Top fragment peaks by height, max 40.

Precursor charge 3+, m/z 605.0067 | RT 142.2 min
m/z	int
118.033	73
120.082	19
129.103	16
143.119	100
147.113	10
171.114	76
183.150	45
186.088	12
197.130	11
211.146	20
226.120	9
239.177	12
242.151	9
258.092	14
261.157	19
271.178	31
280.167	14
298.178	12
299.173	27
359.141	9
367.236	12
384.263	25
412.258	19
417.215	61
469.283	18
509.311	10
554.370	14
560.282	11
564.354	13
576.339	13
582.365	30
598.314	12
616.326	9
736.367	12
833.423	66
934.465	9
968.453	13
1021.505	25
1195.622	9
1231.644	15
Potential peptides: {"AVLGAGLPISTPC(+57.02)TTINK": "secure, 99%"}
PTMs: carbamidomethylation on C13
Theoretical neutral mass: 1811.9815 Da
Backbone bonds with an ion: 11 of 17
Interpreted peaks:
| m/z | ion |
|---|---|
| 129.103 | y1-18 |
| 143.119 | a2 |
| 147.113 | y1 |
| 171.114 | b2 |
| 183.150 | internal-LP-28 |
| 186.088 | internal-GAG |
| 211.146 | internal-LP |
| 242.151 | internal-LGA |
| 258.092 | internal-PC(+57.02) |
| 261.157 | y2 |
| 280.167 | internal-PIS-18 |
| 298.178 | internal-PIS |
| 299.173 | internal-LGAG |
| 359.141 | internal-TPC(+57.02) |
| 384.263 | a5 |
| 412.258 | b5 |
| 417.215 | y7^2 |
| 469.283 | b6 |
| 554.370 | a7 |
| 564.354 | b7-18 |
| 576.339 | y5 |
| 582.365 | b7 |
| 616.326 | y11^2 |
| 736.367 | y6 |
| 833.423 | y7 |
| 934.465 | y8 |
| 1021.505 | y9 |
| 1231.644 | y11 |

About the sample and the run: Taxonomy: Homo sapiens. Sample conditions: method: Q Exactive, LC-MS/MS. Dissociation method: HCD.